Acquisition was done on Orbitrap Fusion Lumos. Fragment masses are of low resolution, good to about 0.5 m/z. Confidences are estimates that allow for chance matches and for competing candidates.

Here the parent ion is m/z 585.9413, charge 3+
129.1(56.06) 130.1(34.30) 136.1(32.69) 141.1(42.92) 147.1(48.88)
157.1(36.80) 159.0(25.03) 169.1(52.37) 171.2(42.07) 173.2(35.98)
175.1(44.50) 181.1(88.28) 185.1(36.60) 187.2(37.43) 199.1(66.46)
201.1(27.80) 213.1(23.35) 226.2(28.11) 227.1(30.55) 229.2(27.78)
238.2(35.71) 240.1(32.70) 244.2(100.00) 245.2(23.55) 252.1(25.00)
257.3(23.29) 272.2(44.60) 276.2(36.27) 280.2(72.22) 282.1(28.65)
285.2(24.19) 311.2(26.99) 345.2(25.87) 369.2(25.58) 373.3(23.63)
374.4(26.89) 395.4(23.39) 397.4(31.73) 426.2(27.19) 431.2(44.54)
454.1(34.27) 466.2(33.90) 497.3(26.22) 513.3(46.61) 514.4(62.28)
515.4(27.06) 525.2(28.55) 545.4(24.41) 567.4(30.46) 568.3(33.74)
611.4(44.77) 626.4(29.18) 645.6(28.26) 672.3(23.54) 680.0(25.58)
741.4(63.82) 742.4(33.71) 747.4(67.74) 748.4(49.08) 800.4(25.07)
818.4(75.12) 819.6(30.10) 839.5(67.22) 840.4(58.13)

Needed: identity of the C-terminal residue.
K (lysine).

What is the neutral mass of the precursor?
1754.802 Da, which is the difference m/z − 1.00728 multiplied by 3.

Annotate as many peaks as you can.
y7 (818.4), y6 (747.4), b7 (839.5), y1-H2O (129.1), y1 (147.1), b5 (611.4), y3 (431.2), b2 (276.2), y7 M+1 (819.6), b6-H3PO4 (626.4), b3-NH3 (426.2), y6 2+ (374.4), b3-H3PO4 or y9 3+ (345.2), y4 (545.4), b5-H3PO4 2+ (257.3)

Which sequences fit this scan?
{"KFS[Phospho]PALDVASDNHFK": "very strong"}